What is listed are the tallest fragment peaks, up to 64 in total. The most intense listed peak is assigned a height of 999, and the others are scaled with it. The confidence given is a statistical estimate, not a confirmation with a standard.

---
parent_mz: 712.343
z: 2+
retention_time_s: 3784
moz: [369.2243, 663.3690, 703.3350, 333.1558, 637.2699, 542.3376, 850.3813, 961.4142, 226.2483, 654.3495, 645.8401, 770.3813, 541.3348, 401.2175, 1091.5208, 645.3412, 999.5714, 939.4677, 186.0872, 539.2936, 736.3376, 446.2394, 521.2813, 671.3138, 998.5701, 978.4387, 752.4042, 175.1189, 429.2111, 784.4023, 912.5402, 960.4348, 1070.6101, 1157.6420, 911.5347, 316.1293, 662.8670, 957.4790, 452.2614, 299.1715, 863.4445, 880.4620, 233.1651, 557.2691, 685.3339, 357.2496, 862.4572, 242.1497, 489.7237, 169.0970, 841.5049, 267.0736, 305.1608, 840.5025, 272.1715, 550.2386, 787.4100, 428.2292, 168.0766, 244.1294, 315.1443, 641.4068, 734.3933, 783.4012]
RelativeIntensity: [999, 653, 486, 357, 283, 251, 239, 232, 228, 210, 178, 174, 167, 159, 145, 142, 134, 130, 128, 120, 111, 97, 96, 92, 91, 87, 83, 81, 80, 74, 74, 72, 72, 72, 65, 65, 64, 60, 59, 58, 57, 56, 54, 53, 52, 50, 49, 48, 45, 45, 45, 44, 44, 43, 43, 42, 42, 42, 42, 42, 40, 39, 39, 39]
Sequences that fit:
  QGFIQNVST[Phospho]PPR	confident
Formula: C59H95N18O21P
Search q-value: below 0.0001
Protein: Transcription factor GTE2 (GTE2, Q9LXA7)
Location: 472-483
Neutral mass: 1422.671 Da
Explained peaks:
ion	m/z
b2-H2O	168.08
y1	175.12
b2	186.09
int(IQ)	242.15
y2	272.17
a3	305.16
b3-H2O	315.14
b3-NH3	316.13
b3	333.16
y3	369.22
b4-H2O	428.23
b4-NH3	429.21
b4	446.24
y4-H3PO4	452.26
y8(2+)	489.72
y5-H3PO4	539.29
y4	550.24
b5-NH3	557.27
y5	637.27
b6-NH3	671.31
precursor-H2O(2+)	703.34
y6	736.34
y7-H3PO4	752.40
b7-NH3	770.38
b7	787.41
y7	850.38
y8-H3PO4	880.46
b9-H3PO4	957.48
y8-H2O	960.43
y8-NH3	961.41
y8	978.44
y9	1091.52

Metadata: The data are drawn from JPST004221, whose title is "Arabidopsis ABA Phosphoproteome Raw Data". Derived from Arabidopsis thaliana. Recorded for this sample: strain: Col-0; genotype: wild type; material: root; treatment: abscisic acid (ABA); dose: 50 µM; time: 0 min; extract: phosphopeptide enrichment (HAMMOC). Digestion enzyme: trypsin. The fragmentation method was HCD, and the measurements were made on Q Exactive.